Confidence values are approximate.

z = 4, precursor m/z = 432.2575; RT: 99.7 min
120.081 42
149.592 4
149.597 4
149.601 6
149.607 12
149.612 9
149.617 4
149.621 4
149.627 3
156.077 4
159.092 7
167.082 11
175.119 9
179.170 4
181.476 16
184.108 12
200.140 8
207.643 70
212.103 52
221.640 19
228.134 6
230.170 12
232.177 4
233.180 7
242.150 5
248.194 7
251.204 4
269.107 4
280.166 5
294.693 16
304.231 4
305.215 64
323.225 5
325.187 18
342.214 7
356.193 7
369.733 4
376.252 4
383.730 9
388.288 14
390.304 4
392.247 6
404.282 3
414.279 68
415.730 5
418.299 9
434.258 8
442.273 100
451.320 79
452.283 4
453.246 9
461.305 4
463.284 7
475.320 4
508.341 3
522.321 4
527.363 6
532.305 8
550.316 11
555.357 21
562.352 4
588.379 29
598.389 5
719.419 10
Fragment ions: y(1) (451.320) | y(2) (588.379) | y(2)(2+) (294.693) | y(3) (719.419) | b(1) (442.273) | b(1)(2+) (221.640) | b(2) (555.357) | b(4)(2+) (383.730) | y(4)-17(2+) (415.730) | a(1) (414.279) | a(2) (527.363) | internal-LPN (325.187) | internal-NLQ (356.193) | internal-PNLQ (453.246) | intact tag (305.215)
ID: (+304.21)-HLPNLQMHK(+304.21)
Estimated probability: 0.99
Mods: a TMTpro tag on the N-terminus and a TMTpro tag on K9; Calculated monoisotopic mass: 1725.0005 Da; Backbone bonds with an ion: 6 of 8; Order not fixed by the main ion series: P3-N4, L5-Q6

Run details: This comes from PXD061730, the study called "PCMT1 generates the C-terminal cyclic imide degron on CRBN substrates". Species listed for the study: Homo sapiens and Mus musculus. Recorded for this sample: run type: fraction series; material: hippocampus; tmt channels: wild type and Crbn knockout mice (4 each); fraction: 7. The proteins underwent trypsin digestion. Instrument and fragmentation method: Orbitrap Eclipse, HCD.